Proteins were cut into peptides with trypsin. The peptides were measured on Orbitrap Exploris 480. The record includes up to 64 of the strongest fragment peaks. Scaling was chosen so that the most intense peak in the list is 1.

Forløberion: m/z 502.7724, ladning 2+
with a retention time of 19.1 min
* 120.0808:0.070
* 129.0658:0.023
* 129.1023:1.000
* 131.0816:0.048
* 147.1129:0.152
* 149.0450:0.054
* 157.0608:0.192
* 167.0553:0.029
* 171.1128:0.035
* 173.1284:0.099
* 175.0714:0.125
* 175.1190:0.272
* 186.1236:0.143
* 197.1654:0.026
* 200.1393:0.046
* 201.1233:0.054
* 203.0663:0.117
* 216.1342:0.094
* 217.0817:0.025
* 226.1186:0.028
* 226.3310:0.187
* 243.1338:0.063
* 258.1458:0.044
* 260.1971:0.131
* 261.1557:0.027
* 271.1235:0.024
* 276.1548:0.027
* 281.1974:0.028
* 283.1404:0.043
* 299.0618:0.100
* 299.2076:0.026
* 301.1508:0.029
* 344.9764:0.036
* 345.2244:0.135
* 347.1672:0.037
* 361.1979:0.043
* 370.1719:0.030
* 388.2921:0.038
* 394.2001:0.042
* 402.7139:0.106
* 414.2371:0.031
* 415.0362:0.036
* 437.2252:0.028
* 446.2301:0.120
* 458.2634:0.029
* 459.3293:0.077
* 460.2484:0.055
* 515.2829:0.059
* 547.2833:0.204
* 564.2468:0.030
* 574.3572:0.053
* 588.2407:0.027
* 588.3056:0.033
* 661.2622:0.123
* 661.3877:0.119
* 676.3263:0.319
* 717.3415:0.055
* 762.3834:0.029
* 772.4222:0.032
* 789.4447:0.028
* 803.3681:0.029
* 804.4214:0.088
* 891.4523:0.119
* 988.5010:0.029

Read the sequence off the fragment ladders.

From precursor m/z 502.7724 and charge 2+, the neutral mass comes to 1003.530 Da.

Take water plus a proton (19.018) as the start and read the y series from the C-terminus:
y1 175.1190: +156.1012 = R
y3 347.1672: +172.0482 = a gap that could be D + G
y4 460.2484: +113.0812 = L/I
y5 547.2833: +87.0349 = S
y6 676.3263: +129.0430 = E
y7 804.4214: +128.0951 = K
y8 891.4523: +87.0309 = S
From the end of the y ladder to the whole peptide (MH+): 113.09 = L/I

b-ion series, N-terminus onward, starting at 1.007 (a proton):
b2 201.1233: +200.1160 = a gap that could be L/I + S, or T + V
b4 458.2634: +257.1401 = a gap that could be E + K, or R + T

The steps fix LSKESL[gap 172.0482]R, where a mass stands for residues that they leave open. L is written for L/I.

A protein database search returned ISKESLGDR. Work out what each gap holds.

The gap of 172.0482 is GD, calculated 172.048.
Calculated mass 1003.530 Da; observed 1003.530 Da.

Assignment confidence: near certain, 99%
Peak identities: 175.1190 -> y1+ +R; 347.1672 -> y3+ +GD; 460.2484 -> y4+ +L; 547.2833 -> y5+ +S; 676.3263 -> y6+ +E; 804.4214 -> y7+ +K; 402.7139 -> y7++; 891.4523 -> y8+ +S; 446.2301 -> y8++; 201.1233 -> b2+ +IS; 458.2634 -> b4+ +KE; 394.2001 -> y7-NH3++; 437.2252 -> y8-H2O++; 173.1284 -> a2+; 258.1458 -> internal-SLG